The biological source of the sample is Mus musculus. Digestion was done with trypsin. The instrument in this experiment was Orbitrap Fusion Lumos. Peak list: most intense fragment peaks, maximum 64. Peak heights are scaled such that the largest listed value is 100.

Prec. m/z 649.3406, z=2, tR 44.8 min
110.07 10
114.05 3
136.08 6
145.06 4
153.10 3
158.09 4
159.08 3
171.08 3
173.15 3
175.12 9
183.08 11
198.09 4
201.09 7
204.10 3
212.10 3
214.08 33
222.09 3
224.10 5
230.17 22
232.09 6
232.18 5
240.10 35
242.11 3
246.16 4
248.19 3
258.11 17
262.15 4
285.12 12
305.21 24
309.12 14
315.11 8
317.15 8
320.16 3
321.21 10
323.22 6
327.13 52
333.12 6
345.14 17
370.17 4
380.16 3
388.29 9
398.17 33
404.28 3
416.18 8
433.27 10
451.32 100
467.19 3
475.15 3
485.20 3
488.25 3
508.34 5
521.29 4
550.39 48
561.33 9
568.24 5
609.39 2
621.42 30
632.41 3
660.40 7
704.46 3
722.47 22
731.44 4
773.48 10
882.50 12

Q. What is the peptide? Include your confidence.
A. [Acetyl]-ASGSAC[Carbamidomethyl]TAVK[TMTpro]
Certainty: almost certain, 99%

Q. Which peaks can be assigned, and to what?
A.
mz,ion
451.32,y(1)
550.39,y(2)
621.42,y(3)
722.47,y(4)
882.50,y(5)
114.05,b(1)
201.09,b(2)
258.11,b(3)
345.14,b(4)
416.18,b(5)
704.46,y(4)-H2O
183.08,b(2)-H2O
240.10,b(3)-H2O
327.13,b(4)-H2O
398.17,b(5)-H2O
317.15,a(4)
145.06,internal-SG
159.08,internal-SA
214.08,internal-SGS-H2O
232.09,internal-SGS
315.11,internal-AC[Carbamidomethyl]T-H2O
333.12,internal-AC[Carbamidomethyl]T
305.21,intact tag

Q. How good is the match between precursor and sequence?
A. We calculate m/z 649.3407, so the error is -0.1 ppm.

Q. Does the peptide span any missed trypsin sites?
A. Missed sites: 0.

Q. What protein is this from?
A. S-methyl-5'-thioadenosine phosphorylase (Mtap, Q9CQ65), residues 2 to 11.